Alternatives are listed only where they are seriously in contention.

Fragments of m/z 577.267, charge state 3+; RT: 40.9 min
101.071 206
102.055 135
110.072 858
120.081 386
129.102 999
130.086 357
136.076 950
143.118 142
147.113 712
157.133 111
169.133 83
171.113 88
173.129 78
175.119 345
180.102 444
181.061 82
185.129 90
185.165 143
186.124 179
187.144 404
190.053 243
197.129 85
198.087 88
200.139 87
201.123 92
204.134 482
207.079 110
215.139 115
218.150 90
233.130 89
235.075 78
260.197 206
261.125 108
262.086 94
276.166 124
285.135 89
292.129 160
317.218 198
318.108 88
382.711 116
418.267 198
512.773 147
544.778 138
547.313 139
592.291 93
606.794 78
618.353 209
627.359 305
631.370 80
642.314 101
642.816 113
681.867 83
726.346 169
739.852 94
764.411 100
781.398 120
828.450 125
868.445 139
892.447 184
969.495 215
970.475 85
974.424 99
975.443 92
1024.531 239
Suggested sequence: M[+15.9949]SQNFHTSYAETLGK
Est. probability: 99%
Mods: oxidation on M1; Elemental formula: C74H112N20O26S; Intensity explained: 61%; Backbone bonds with an ion: 9 of 14; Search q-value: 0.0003; Source protein: Microtubule-actin cross-linking factor 1, isoforms 1/2/3/4/5 (MACF1, Q9UPN3); Precursor neutral mass: 1728.779 Da
Ions assigned: 129.10 -> y1-H2O | 136.08 -> immonium Y | 110.07 -> immonium H | 147.11 -> y1 | 204.13 -> y2 | 187.14 -> internal TL-CO | 120.08 -> immonium F | 130.09 -> y1-NH3 | 969.50 -> y9 | 618.35 -> y6 | 101.07 -> immonium Q | 418.27 -> y4 | 317.22 -> y3 | 186.12 -> y2-H2O | 143.12 -> internal LG-CO | 547.31 -> y5 | 868.45 -> y8 | 544.78 -> y10-H2O(2+) | 102.06 -> immonium E | 215.14 -> internal TL | 207.08 -> a2 | 739.85 -> y13-NH3(2+) | 201.12 -> y4-NH3(2+) | 285.14 -> internal FH | 171.11 -> internal LG | 197.13 -> internal TL-H2O | 235.08 -> b2

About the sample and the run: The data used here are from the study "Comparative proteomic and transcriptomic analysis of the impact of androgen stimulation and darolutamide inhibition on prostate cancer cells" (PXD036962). This sample is of Homo sapiens origin. VCaP cells lysed in 5% SDS, trypsin digestion (S-trap), high-pH reverse phase fractionation into 6 fractions, 2 h nanoLC-MS/MS on Q Exactive Plus, label-free quantification with MaxQuant. The sample: strain: VCaP; material: prostate cancer cell line. Proteins were digested with trypsin. The mass spectrometer used was Q Exactive Plus, with HCD as the fragmentation method.